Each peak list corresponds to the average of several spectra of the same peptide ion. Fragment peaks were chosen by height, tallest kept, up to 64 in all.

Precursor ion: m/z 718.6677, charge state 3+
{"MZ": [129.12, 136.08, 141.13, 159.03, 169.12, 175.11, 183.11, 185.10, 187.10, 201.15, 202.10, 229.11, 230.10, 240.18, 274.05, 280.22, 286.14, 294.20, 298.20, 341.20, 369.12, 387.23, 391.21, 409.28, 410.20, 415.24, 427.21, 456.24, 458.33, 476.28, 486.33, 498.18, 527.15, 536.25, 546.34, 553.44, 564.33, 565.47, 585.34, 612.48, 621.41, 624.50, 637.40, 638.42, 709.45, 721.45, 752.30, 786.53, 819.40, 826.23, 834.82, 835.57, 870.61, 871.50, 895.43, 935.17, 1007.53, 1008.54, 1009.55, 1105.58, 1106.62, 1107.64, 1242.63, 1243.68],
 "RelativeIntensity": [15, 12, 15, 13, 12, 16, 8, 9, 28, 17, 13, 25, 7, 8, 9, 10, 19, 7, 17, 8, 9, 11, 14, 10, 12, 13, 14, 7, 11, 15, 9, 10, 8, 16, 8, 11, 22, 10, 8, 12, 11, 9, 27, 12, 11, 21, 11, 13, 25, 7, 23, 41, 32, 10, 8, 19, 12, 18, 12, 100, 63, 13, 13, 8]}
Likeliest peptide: ADVEAPAEEHPGQADYWLR, probability 0.99
PTMs: none
Calculated mass: 2152.9814 Da
Matched intensity: 51%
Bond coverage: 12 of 18
Protein match: Oil body-associated protein 2A (OBAP2A, B4FFK9)
Residues: 213-231
Species: Zea mays
Order not shown by the fragments: A1-D2, A7-E9, Q13-A14, Y16-L18
Assigned peaks:
- 175.11: y1
- 637.40: y4
- 752.30: y5
- 476.28: y7^2+
- 1008.54: y8
- 1105.58: y9
- 553.44: y9^2+
- 1242.63: y10
- 786.53: y13^2+
- 834.82: y14^2+
- 870.61: y15^2+
- 935.17: y16^2+
- 187.10: b2
- 286.14: b3
- 415.24: b4
- 486.33: b5
- 456.24: y3-H2O
- 169.12: b2-H2O
- 387.23: a4
- 136.08: immonium Y
- 159.03: immonium W
- 638.42: y4 M+1
- 1009.55: y8 M+1
- 1106.62: y9 M+1
- 1243.68: y10 M+1

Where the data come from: Taxonomy: Zea mays. Fragmentation technique: HCD. MS2 resolution: low (0.5 m/z tolerance).